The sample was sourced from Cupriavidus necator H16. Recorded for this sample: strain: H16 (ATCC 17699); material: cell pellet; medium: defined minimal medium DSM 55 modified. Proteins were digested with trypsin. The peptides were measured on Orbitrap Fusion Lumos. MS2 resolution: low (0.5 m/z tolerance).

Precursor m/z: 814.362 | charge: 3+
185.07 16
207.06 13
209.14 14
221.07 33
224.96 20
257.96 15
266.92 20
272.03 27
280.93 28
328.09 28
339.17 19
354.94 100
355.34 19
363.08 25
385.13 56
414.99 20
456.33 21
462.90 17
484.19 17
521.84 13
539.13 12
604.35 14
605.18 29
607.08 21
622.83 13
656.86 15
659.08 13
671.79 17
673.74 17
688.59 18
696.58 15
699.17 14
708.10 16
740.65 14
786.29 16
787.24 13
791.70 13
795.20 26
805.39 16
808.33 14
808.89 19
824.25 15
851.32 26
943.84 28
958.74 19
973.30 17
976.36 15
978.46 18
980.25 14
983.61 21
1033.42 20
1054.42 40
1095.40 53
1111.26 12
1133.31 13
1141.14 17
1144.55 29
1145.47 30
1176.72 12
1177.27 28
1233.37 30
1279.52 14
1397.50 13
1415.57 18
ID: SYQEYRDYAGIDEGM[+15.9949]NGLSTR (prob. 0.98)
Mods: oxidation on M15
Monoisotopic mass: 2440.0601 Da
Identified fragments: 363.08 is y_3+ | 605.18 is y_11++ | 673.74 is b_11++ | 824.25 is b_14++ | 851.32 is y_8+ | 980.25 is y_9+ | 983.61 is b_17++ | 1095.40 is y_10+ | 1233.37 is b_10+